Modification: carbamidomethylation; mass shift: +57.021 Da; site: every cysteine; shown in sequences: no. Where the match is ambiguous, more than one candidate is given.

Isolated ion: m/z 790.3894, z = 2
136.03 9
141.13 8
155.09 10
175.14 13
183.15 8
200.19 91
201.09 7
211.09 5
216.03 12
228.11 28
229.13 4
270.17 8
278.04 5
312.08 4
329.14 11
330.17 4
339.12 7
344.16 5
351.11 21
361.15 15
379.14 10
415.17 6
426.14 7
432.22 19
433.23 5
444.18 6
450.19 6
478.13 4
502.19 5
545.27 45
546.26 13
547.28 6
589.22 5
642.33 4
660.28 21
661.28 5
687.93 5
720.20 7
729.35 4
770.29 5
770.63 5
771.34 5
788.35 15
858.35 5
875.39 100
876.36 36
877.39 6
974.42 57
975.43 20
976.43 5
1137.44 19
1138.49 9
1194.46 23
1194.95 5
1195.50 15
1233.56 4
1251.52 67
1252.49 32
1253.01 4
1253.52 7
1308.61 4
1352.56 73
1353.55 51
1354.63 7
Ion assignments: 175.14 = y1 | 361.15 = y3 | 432.22 = y4 | 545.27 = y5 | 660.28 = y6 | 788.35 = y7 | 875.39 = y8 | 974.42 = y9 | 1137.44 = y10 | 1194.46 = y11 | 1251.52 = y12 | 1352.56 = y13 | 228.11 = b2 | 329.14 = b3 | 344.16 = y3-NH3 | 642.33 = y6-H2O | 770.29 = y7-H2O | 771.34 = y7-NH3 | 858.35 = y8-NH3 | 1233.56 = y12-H2O | 211.09 = b2-NH3 | 312.08 = b3-NH3 | 426.14 = b5-NH3 | 589.22 = b6-NH3 | 200.19 = a2 | 136.03 = imm(Y) | 433.23 = y4 isotope | 546.26 = y5 isotope | 661.28 = y6 isotope | 876.36 = y8 isotope | 975.43 = y9 isotope | 1138.49 = y10 isotope | 1252.49 = y12 isotope | 1353.55 = y13 isotope
Proposed peptides: {"NITGGYVSQDLAGER": "very strong, 99%"}
Molecular formula: C66H106N20O25
Theoretical neutral mass: 1578.7638 Da
Precursor error: +0.3 ppm
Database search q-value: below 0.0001
From protein: Protochlorophyllide reductase (Tery_0109, Q11A66)
Position in protein: 251-265
Measured neutral mass: 1578.764 Da

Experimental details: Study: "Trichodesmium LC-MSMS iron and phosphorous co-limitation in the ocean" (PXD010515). Taxonomy: Trichodesmium erythraeum IMS101. Conditions of this sample: strain: IMS101. Digestion of the proteins employed trypsin. For these measurements the instrument was Orbitrap Fusion. Fragment tolerance: 0.5 m/z.